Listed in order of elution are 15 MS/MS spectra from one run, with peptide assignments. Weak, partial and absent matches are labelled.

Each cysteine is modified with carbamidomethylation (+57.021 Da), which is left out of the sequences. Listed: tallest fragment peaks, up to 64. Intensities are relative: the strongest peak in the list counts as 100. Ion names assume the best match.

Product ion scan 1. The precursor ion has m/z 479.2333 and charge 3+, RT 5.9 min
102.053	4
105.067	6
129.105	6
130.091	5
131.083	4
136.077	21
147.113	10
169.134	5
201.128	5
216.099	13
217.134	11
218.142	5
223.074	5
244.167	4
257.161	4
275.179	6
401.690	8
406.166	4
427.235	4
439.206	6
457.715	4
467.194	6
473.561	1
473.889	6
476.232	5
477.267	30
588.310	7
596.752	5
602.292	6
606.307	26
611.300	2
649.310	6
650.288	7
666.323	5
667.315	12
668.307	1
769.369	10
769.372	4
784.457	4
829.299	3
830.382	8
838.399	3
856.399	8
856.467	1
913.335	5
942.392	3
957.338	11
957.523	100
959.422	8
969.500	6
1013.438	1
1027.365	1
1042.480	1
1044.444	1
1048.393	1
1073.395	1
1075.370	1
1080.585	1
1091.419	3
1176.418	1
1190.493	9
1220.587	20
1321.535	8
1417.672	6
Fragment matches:
  147.113 y1
  477.267 y4
  606.307 y5
  769.372 y6
  856.399 y7
  969.500 y8
  1220.587 y10
  216.099 b2
  467.194 b4
  667.315 b6
  830.382 b7
  959.422 b8
  257.161 y2-H2O
  838.399 y7-H2O
  602.292 y10-NH3²⁺
  666.323 y11-NH3²⁺
  649.310 b6-H2O
  650.288 b6-NH3
  942.392 b8-NH3
  439.206 a4
  473.561 precursor-NH3³⁺
  136.077 imm Y
Ranked matches:
1) SQNHLSYETTQK [confident, 99%]
Modifications: none | Calculated mass: 1434.6739 Da | Bonds covered: 7 of 11 | Precursor neutral mass: 1434.678 Da

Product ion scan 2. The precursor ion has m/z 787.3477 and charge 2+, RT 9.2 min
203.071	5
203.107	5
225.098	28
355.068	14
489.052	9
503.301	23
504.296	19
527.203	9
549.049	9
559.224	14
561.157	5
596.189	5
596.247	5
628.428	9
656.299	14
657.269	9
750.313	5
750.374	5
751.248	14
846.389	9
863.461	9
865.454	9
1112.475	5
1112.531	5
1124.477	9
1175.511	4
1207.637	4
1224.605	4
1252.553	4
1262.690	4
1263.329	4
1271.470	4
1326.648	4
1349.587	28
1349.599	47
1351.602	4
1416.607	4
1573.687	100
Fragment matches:
  596.247 y5
  846.389 y7
  1124.477 y9
  1252.553 y10
  1349.599 y11
  225.098 b2
  1573.687 precursor
Ranked matches:
1) SHPQYDLHASMCK [fairly confident, 90%]
Modifications: only the fixed ones | Calculated mass: 1572.6813 Da | Bonds covered: 5 of 12 | Precursor neutral mass: 1572.681 Da

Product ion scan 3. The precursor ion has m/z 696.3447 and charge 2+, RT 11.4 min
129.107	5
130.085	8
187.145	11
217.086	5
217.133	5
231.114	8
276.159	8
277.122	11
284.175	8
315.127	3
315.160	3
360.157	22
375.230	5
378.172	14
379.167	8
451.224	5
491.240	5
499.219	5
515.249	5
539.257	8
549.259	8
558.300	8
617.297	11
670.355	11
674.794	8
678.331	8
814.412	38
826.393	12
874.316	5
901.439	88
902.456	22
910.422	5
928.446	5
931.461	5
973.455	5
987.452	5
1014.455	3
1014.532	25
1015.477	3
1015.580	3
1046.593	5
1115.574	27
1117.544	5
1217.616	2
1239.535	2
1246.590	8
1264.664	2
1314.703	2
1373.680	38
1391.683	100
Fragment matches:
  276.159 y2
  375.230 y3
  670.355 y6
  814.412 y8
  901.439 y9
  451.224 y9²⁺
  1014.532 y10
  1115.574 y11
  558.300 y11²⁺
  277.122 b2
  378.172 b3
  491.240 b4
  130.085 y1-NH3
  360.157 b3-H2O
  617.297 b6-H2O
  1391.683 precursor
Ranked matches:
1) EFTISGSSHAVEK [confident, 99%]
Modifications: none | Calculated mass: 1390.6729 Da | Bonds covered: 7 of 12 | Precursor neutral mass: 1390.675 Da

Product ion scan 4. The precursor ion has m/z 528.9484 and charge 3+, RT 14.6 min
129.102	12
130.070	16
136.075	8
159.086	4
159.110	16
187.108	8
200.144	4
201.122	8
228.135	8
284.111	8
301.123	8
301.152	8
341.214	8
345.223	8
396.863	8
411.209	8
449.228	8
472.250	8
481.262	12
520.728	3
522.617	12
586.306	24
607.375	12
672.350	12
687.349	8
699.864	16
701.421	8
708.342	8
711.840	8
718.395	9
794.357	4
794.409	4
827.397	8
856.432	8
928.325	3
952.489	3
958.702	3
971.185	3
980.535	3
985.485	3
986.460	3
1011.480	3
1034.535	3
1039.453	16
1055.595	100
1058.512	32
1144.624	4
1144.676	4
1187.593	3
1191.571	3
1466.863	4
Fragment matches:
  672.350 y6
  1058.512 y10
  586.306 y11²⁺
  699.864 y13²⁺
  187.108 b2
  301.152 b3
  159.110 a2
Ranked matches:
1) SVNLLPTSTTASTHR [fairly confident, 90%]
Modifications: none | Calculated mass: 1583.8267 Da | Bonds covered: 5 of 14 | Precursor neutral mass: 1583.823 Da

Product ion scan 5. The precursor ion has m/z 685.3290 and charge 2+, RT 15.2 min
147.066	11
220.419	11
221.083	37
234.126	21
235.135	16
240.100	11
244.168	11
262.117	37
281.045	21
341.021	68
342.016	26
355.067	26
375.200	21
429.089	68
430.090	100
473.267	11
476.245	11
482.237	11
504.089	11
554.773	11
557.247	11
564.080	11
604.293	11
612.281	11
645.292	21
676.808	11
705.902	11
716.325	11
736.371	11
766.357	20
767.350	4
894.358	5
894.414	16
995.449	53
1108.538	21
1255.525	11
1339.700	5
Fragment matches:
  766.357 y6
  894.414 y7
  995.449 y8
  1108.538 y9
  554.773 y9²⁺
  262.117 b2
  375.200 b3
  476.245 b4
  234.126 a2
  676.808 precursor-NH3²⁺
Ranked matches:
1) NFITQGQYENR [fairly confident, 90%]
Modifications: none | Calculated mass: 1368.6422 Da | Bonds covered: 4 of 10 | Precursor neutral mass: 1368.643 Da

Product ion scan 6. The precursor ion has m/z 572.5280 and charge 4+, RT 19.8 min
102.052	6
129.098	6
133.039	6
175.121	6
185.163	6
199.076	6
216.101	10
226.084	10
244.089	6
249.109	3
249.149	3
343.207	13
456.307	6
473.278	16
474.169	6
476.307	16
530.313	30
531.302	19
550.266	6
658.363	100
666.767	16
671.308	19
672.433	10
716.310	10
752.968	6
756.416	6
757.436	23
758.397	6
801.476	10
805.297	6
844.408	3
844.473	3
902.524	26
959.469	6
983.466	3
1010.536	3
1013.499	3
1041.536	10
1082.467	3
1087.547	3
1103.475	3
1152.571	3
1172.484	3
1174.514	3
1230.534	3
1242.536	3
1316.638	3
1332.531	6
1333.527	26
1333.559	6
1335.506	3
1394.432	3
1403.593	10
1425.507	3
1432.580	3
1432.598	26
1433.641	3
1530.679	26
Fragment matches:
  175.121 y1
  473.278 y5
  530.313 y6
  658.363 y8
  757.436 y9
  1172.484 b9
  1332.531 b10
  666.767 b10²⁺
  716.310 b11²⁺
  1530.679 b12
Ranked matches:
1) YHVIDHEYDCVVVGAGGAGLR [fairly confident, 90%]
Modifications: only the fixed ones | Calculated mass: 2286.0852 Da | Bonds covered: 8 of 20 | Precursor neutral mass: 2286.083 Da

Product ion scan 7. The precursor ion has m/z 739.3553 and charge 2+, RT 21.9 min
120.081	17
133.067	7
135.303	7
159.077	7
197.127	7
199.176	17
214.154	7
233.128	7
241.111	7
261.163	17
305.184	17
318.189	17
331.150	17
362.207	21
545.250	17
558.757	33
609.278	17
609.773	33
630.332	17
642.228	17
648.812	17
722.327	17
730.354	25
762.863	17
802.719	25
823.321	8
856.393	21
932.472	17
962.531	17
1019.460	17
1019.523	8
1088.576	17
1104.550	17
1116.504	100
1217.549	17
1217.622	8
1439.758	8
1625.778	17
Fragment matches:
  305.184 y3
  856.393 y7
  1019.460 y8
  1116.504 y9
  558.757 y9²⁺
  1217.549 y10
  609.278 y10²⁺
  261.163 b2
  362.207 b3
  730.354 precursor-H2O²⁺
  159.077 int(GT)
  120.081 imm F
Ranked matches:
1) FLTPYYQEMGTK [fairly confident, 90%]
Modifications: none | Calculated mass: 1476.6959 Da | Bonds covered: 5 of 11 | Precursor neutral mass: 1476.696 Da

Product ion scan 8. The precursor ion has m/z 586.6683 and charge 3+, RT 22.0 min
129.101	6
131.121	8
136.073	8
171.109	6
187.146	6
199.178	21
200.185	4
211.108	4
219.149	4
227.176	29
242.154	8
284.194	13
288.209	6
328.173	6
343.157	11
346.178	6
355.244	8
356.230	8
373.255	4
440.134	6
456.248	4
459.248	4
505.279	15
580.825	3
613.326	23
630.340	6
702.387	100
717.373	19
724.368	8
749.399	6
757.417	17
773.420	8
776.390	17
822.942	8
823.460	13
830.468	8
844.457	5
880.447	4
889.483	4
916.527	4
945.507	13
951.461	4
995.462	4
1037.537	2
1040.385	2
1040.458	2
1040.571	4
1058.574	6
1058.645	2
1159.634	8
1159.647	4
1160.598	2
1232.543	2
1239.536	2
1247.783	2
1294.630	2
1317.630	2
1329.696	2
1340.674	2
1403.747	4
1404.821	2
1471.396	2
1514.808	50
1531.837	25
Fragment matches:
  773.420 y6
  844.457 y7
  945.507 y8
  1058.574 y9
  1159.647 y10
  1403.747 y12
  702.387 y12²⁺
  1531.837 y13
  822.942 y14²⁺
  227.176 b2
  1040.571 y9-H2O
  1514.808 y13-NH3
  757.417 y13-H2O²⁺
  199.178 a2
Ranked matches:
1) ILQPFTITANKNELR [confident, 99%]
Modifications: none | Calculated mass: 1756.9836 Da | Bonds covered: 8 of 14 | Precursor neutral mass: 1756.983 Da

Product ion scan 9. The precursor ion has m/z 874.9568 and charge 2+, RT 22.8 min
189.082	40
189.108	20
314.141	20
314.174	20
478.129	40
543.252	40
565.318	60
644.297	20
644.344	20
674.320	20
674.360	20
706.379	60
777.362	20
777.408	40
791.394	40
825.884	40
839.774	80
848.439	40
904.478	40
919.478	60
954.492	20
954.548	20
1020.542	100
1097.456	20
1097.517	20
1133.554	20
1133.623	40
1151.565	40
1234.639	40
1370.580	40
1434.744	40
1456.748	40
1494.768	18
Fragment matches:
  706.379 y6
  777.408 y7
  848.439 y8
  919.478 y9
  1020.542 y10
  1133.623 y11
  1434.744 y14
  954.492 b11-H2O
Ranked matches:
1) AATAATELTAAAPYELGK [fairly confident, 90%]
Modifications: none | Calculated mass: 1747.8992 Da | Bonds covered: 7 of 17 | Precursor neutral mass: 1747.899 Da

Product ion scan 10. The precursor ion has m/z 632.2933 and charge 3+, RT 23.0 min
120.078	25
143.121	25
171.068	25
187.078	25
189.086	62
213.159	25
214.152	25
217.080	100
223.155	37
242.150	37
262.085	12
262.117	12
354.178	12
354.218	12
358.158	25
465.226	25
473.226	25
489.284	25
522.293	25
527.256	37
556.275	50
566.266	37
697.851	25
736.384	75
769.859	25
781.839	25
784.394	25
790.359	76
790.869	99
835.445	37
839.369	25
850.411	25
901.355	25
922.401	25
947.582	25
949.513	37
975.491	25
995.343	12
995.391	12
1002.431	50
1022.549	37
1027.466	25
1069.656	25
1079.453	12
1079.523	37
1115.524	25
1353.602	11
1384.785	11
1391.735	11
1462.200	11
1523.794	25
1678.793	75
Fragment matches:
  566.266 y4
  839.369 y6
  1002.431 y7
  1115.524 y8
  790.359 y12²⁺
  1678.793 y13
  217.080 b2
  781.839 y12-NH3²⁺
  189.086 a2
  120.078 imm F
Ranked matches:
1) SEVPTEHIYCLEFDR [fairly confident, 90%]
Modifications: only the fixed ones | Calculated mass: 1893.8567 Da | Bonds covered: 6 of 14 | Precursor neutral mass: 1893.858 Da

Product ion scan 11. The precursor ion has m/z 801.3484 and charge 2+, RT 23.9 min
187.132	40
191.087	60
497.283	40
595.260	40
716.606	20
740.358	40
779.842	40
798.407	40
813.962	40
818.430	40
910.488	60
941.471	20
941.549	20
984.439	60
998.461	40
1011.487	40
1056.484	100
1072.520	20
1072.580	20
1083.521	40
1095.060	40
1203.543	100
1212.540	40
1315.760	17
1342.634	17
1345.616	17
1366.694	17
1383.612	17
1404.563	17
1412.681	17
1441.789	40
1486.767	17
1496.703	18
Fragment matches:
  984.439 y9
  1083.521 y10
  1212.540 y11
  1383.612 y13
  191.087 a2
Ranked matches:
1) SMGNEVGEFWSSSGK [fairly confident, 90%]
Modifications: none | Calculated mass: 1600.6828 Da | Bonds covered: 4 of 14 | Precursor neutral mass: 1600.682 Da

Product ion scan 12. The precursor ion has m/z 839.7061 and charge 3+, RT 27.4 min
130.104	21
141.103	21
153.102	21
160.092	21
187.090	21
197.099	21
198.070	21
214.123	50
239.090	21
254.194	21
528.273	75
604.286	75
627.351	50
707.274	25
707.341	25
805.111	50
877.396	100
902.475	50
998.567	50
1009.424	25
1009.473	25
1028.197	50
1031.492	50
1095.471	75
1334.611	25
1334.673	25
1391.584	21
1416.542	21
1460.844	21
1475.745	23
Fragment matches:
  604.286 y5
  877.396 y7
  1095.471 y9
  528.273 b5
  627.351 b6
  902.475 b8
Ranked matches:
1) NVSQVVQFCDSSASMWSEAQEK [fairly confident, 90%]
Modifications: only the fixed ones | Calculated mass: 2516.0948 Da | Bonds covered: 6 of 21 | Precursor neutral mass: 2516.096 Da

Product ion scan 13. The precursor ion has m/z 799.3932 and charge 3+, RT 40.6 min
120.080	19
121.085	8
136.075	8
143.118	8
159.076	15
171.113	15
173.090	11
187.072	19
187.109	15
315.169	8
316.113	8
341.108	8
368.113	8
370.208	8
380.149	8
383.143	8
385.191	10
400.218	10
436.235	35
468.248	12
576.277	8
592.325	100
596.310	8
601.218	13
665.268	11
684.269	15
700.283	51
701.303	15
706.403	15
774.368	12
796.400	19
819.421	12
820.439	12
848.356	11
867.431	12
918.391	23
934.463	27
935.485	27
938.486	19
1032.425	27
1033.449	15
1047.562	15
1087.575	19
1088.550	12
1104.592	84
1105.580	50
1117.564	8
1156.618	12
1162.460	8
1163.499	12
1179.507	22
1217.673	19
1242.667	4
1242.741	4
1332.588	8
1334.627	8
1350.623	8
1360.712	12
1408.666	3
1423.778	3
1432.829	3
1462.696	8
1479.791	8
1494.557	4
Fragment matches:
  436.235 y3
  592.325 y5
  934.463 y8
  1047.562 y9
  1104.592 y10
  1217.673 y11
  187.072 b2
  316.113 b3
  601.218 b6
  700.283 b7
  918.391 b9
  1032.425 b11
  1179.507 b12
  1462.696 b15
  1087.575 y10-NH3
  1162.460 b12-NH3
  1332.588 b14-NH3
  159.076 a2
  143.118 int(LG-CO)
  171.113 int(LG)
  120.080 imm F
Ranked matches:
1) DAEGNNVFAGGFLGLDNIGVFNR [confident, 99%]
Modifications: none | Calculated mass: 2395.1557 Da | Bonds covered: 12 of 22 | Precursor neutral mass: 2395.158 Da

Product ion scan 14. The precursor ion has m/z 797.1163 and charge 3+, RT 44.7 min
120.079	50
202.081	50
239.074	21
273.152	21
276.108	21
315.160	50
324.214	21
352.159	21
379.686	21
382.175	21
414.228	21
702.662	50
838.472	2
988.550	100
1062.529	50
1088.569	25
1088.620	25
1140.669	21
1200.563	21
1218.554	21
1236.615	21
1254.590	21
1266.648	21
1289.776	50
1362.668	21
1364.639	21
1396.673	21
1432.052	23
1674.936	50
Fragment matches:
  1674.936 y15
  988.550 y18²⁺
  202.081 b2
  315.160 b3
  414.228 b4
Ranked matches:
1) SNLVTSIGSIEQLWVSLSSIKK [tentative, 60%]
Precursor neutral mass: 2388.327 Da

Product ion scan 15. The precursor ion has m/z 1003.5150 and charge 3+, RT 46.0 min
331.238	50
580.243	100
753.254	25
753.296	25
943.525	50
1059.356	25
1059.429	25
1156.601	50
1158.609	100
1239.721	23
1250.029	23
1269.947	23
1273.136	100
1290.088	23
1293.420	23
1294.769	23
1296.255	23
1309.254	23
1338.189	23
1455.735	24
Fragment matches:
  331.238 y3
  1294.769 y12
  943.525 y17²⁺
  1158.609 y21²⁺
  1338.189 y24²⁺
  580.243 b5
Ranked matches:
1) VSFMDLSDEVSIFEDLENRLPIGAAIK [tentative, 60%]
Precursor neutral mass: 3007.523 Da

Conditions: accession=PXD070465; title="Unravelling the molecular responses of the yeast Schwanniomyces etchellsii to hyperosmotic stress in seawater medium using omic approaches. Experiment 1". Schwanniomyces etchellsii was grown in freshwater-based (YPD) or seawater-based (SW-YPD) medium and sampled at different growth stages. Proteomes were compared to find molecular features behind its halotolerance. Sample details: organism: Schwanniomyces etchellsii; strain: CECT 11406; material: yeast cells. The protease used was trypsin. The instrument used was TripleTOF 6600+.